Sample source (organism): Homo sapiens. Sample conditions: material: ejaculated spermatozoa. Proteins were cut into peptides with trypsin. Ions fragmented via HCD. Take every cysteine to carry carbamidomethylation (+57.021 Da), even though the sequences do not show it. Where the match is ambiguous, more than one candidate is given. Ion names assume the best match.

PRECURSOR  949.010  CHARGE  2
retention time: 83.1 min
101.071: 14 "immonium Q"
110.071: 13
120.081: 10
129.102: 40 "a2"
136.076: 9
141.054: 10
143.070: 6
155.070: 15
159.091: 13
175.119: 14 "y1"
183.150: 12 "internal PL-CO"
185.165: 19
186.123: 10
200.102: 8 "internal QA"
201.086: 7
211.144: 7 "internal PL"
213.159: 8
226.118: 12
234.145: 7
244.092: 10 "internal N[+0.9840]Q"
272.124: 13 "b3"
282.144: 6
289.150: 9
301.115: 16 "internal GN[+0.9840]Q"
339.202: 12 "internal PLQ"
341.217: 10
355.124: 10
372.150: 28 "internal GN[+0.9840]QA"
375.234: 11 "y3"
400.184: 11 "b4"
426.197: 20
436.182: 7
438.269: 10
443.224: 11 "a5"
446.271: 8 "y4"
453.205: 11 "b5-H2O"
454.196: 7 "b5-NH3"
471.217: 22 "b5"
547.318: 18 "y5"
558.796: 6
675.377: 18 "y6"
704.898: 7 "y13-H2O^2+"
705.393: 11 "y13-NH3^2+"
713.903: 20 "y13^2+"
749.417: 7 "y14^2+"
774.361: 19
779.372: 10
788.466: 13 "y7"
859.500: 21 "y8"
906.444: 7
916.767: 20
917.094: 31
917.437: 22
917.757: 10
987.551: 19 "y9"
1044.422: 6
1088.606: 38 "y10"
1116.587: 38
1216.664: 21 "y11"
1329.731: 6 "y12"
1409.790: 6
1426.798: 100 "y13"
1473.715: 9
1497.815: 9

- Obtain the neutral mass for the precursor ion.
  Neutral mass: 1896.005 Da; formula: (m/z − 1.00728) × 2.

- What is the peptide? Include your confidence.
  {"VGN[+0.9840]QAPLQTQALQTASLR": "confident"}

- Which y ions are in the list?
  y1, y3, y4, y5, y6, y7, y8, y9, y10, y11, y12, y13 and y14.

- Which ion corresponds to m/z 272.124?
  m/z: 272.124 | Ion: b3 | Description: the first 3 residues (VGN), charge 1+

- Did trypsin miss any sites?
  None.

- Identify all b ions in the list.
  b3, b4 and b5.